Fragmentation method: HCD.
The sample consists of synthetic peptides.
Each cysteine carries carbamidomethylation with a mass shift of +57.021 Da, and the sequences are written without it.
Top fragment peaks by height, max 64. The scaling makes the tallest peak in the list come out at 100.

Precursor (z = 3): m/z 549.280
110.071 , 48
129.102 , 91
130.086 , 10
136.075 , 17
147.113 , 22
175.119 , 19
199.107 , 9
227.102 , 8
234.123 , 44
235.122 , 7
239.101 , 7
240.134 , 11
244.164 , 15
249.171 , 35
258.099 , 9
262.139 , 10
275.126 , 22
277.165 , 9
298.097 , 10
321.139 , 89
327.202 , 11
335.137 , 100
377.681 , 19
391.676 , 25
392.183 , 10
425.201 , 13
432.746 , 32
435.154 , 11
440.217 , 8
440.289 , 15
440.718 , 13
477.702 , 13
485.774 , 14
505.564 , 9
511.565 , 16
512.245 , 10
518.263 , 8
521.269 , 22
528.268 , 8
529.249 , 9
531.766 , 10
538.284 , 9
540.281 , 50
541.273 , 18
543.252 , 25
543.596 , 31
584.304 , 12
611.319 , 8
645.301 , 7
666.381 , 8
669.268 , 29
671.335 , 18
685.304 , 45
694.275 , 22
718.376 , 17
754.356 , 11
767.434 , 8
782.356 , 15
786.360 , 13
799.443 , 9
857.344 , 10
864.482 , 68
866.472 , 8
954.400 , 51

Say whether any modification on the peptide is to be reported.
None.

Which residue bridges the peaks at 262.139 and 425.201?
They sit 163.062 apart, and that matches tyrosine (Y) (residue mass 163.063).

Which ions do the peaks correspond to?
m/z 110.071: imm(H)
m/z 129.102: y1-H2O
m/z 130.086: y1-NH3
m/z 136.075: imm(Y)
m/z 147.113: y1
m/z 262.139: y2
m/z 275.126: b2
m/z 327.202: int. PTK
m/z 335.137: b5 2+
m/z 391.676: b6 2+
m/z 392.183: int. IYD
m/z 425.201: y3
m/z 432.746: y7 2+
m/z 435.154: b3
m/z 440.289: int. LPTK
m/z 521.269: y4-NH3
m/z 538.284: y4
m/z 543.596: parent-NH3 3+
m/z 611.319: b10 2+
m/z 666.381: y5
m/z 669.268: b5
m/z 718.376: int. PTKIYD
m/z 754.356: a6
m/z 767.434: y6
m/z 782.356: b6
m/z 864.482: y7

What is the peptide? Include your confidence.
HHCPHLPTKIYDK
ID confidence: 0.99

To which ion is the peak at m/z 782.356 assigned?
The peak at m/z 782.356 is the ion b6, which here means the first 6 residues (HHCPHL), charge 1+.

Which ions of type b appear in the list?
b2, b3, b5, b6 and b10.

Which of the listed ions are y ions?
y1, y2, y3, y4, y5, y6 and y7.